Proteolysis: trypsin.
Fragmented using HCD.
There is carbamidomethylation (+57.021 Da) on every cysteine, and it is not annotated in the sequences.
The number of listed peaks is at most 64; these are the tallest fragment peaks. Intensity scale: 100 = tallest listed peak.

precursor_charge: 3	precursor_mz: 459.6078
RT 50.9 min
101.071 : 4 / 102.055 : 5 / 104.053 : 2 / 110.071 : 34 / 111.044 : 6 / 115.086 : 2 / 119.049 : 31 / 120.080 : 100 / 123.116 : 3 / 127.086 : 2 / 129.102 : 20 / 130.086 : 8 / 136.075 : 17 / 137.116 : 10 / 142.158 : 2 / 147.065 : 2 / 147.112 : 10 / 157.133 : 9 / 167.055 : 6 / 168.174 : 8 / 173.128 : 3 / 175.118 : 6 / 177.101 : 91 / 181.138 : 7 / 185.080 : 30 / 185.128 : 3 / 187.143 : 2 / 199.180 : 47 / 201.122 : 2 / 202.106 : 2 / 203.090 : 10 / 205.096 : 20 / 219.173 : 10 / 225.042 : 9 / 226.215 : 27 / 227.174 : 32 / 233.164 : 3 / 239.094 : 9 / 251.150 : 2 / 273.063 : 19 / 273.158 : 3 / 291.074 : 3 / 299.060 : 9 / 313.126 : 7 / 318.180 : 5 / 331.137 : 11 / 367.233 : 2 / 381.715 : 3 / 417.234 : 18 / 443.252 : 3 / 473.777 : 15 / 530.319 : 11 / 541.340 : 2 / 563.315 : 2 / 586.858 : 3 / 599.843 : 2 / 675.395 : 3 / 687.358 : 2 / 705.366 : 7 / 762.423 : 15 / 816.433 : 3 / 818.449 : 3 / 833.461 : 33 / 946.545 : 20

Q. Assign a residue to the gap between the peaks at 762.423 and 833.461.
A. The distance between the peaks is 71.038, which fits the residue mass of alanine (A), 71.037.

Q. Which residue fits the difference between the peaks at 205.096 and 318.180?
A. gap=113.084; residue=leucine or isoleucine (L/I); residue mass=113.084

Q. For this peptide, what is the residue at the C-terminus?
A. K, that is, lysine.

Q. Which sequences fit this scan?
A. GFLLLASLRQMK (prob. 99%)

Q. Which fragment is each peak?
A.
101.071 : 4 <imm Q> / 102.055 : 5 <?> / 104.053 : 2 <imm M> / 110.071 : 34 <?> / 111.044 : 6 <?> / 115.086 : 2 <?> / 119.049 : 31 <?> / 120.080 : 100 <imm F> / 123.116 : 3 <?> / 127.086 : 2 <?> / 129.102 : 20 <y1-H2O> / 130.086 : 8 <y1-NH3> / 136.075 : 17 <?> / 137.116 : 10 <?> / 142.158 : 2 <?> / 147.065 : 2 <?> / 147.112 : 10 <y1> / 157.133 : 9 <int(LA-CO)> / 167.055 : 6 <?> / 168.174 : 8 <?> / 173.128 : 3 <int(SL-CO)> / 175.118 : 6 <?> / 177.101 : 91 <a2> / 181.138 : 7 <?> / 185.080 : 30 <?> / 185.128 : 3 <int(LA)> / 187.143 : 2 <?> / 199.180 : 47 <int(LL-CO)> / 201.122 : 2 <int(SL)> / 202.106 : 2 <?> / 203.090 : 10 <?> / 205.096 : 20 <b2> / 219.173 : 10 <?> / 225.042 : 9 <?> / 226.215 : 27 <?> / 227.174 : 32 <int(LL)> / 233.164 : 3 <?> / 239.094 : 9 <?> / 251.150 : 2 <?> / 273.063 : 19 <?> / 273.158 : 3 <?> / 291.074 : 3 <?> / 299.060 : 9 <?> / 313.126 : 7 <?> / 318.180 : 5 <b3> / 331.137 : 11 <?> / 367.233 : 2 <?> / 381.715 : 3 <y6++> / 417.234 : 18 <y7++> / 443.252 : 3 <?> / 473.777 : 15 <y8++> / 530.319 : 11 <y9++> / 541.340 : 2 <?> / 563.315 : 2 <?> / 586.858 : 3 <y10++> / 599.843 : 2 <?> / 675.395 : 3 <y5> / 687.358 : 2 <?> / 705.366 : 7 <?> / 762.423 : 15 <y6> / 816.433 : 3 <y7-NH3> / 818.449 : 3 <?> / 833.461 : 33 <y7> / 946.545 : 20 <y8>

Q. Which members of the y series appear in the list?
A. y1, y5, y6, y7, y8, y9 and y10.